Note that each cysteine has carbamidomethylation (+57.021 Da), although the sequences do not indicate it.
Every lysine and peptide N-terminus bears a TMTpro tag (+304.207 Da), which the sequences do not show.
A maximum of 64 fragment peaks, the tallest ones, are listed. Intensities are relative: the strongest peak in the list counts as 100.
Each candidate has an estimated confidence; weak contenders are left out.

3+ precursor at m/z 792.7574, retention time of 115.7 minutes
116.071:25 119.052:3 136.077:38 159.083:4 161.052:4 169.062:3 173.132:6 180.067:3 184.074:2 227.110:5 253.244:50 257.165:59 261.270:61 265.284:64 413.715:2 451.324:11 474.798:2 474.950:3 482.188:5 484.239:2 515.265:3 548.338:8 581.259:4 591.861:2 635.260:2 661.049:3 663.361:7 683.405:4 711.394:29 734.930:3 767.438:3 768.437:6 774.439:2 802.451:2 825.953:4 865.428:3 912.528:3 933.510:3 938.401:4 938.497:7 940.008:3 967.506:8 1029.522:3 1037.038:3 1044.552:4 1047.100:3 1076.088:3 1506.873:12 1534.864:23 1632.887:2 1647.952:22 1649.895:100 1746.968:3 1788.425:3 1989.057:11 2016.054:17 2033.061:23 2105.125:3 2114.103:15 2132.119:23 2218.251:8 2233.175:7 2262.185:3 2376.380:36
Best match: VGSYIYDKDPEGTVQP [0.55]; another sequence or form [0.45]
Peak annotations: 116.071 y1, 548.338 b3, 711.394 b4, 1534.864 b8, 1649.895 b9, 1746.968 b10, 938.497 b11^2, 484.239 y5-NH3, 1632.887 b9-NH3, 2016.054 b13-H2O, 683.405 a4, 1506.873 a8, 663.361 DKD internal, 136.077 immonium Y

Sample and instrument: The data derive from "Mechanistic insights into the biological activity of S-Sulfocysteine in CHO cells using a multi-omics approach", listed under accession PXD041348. Species: Cricetulus griseus. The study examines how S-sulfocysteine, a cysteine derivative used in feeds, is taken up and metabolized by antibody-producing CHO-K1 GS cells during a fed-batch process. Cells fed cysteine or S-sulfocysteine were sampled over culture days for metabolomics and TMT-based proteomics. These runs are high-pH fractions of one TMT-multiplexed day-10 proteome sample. Recorded for this sample: run type: fraction series; strain: CHO-K1 GS; material: cells; extract: tryptic peptides, high pH reversed-phase fraction; fraction: fraction 2. Peptides were produced with trypsin as the protease. The instrument in this experiment was timsTOF Pro.